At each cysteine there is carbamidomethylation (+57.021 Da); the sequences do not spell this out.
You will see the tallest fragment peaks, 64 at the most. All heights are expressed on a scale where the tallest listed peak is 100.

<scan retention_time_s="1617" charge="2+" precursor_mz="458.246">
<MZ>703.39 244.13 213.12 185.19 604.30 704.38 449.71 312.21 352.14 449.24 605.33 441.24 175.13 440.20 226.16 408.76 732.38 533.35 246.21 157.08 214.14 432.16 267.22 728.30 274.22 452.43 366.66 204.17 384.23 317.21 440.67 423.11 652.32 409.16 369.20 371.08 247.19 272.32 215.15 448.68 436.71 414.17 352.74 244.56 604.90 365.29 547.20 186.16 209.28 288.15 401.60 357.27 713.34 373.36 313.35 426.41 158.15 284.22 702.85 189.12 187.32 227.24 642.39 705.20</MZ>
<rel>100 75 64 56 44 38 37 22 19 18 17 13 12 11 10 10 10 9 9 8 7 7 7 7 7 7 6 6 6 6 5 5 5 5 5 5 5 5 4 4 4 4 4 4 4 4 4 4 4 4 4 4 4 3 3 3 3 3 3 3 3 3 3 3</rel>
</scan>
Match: VLVGDGEAR (confident)
Modifications: none
Elemental formula: C38H66N12O14
Theoretical neutral mass: 914.4821 Da
Backbone bonds with an ion: 7 of 8
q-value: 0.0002
Order taken from the database: G6-E7
Peak identities: 157.08 is y1-H2O | 175.13 is y1 | 185.19 is a2 | 213.12 is b2 | 246.21 is y2 | 284.22 is a3 | 312.21 is b3 | 352.14 is y7++ | 369.20 is b4 | 408.76 is y8++ | 432.16 is y4 | 449.71 is p-H2O++ | 547.20 is y5 | 604.30 is y6 | 642.39 is a7 | 652.32 is b7-H2O | 703.39 is y7 | 704.38 is y7 M+1

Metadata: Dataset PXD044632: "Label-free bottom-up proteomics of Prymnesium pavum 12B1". In terms of species, the sample is from Prymnesium parvum. Digestion protease: trypsin. Acquisition details: instrument Orbitrap Fusion, fragmentation CID. The fragment scans are low resolution (about ±0.5 m/z).